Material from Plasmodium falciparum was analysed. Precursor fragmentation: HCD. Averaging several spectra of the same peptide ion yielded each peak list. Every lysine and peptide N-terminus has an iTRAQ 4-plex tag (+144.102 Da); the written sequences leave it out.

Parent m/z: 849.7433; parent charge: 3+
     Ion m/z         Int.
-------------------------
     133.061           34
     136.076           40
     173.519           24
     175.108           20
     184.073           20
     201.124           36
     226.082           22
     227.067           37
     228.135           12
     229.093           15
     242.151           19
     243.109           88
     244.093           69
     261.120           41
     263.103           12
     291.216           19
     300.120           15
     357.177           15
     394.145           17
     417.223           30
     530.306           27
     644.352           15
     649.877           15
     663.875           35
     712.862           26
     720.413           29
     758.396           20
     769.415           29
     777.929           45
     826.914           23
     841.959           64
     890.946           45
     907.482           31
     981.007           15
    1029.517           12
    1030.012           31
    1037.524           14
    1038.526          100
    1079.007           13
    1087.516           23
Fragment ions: y1+ = 133.06; internal NL = 228.14; internal NN = 229.09; internal IQ = 242.15; y2-H2O+ = 243.11; y2-NH3+ = 244.09; y2+ = 261.12; internal FD = 263.10; y3-NH3+ = 357.18; internal MFD = 394.15; b3+ = 417.22; b4+ = 530.31; b5+ = 644.35; b10-H3PO4++ = 663.88; b10++ = 712.86; b11-H3PO4++ = 720.41; b6+ = 758.40; b12-H3PO4++ = 777.93; b12++ = 826.91; b13-H3PO4++ = 841.96; b13++ = 890.95; b14-H3PO4++ = 907.48; b15-H3PO4++ = 981.01; b16-H3PO4++ = 1038.53; b16-NH3++ = 1079.01; b16++ = 1087.52
Possible sequences: {"SANLNNS(ph)LNKIDQMFDIQN": "99%"}
Explained intensity: 72%
Backbone bonds with an ion: 10 of 18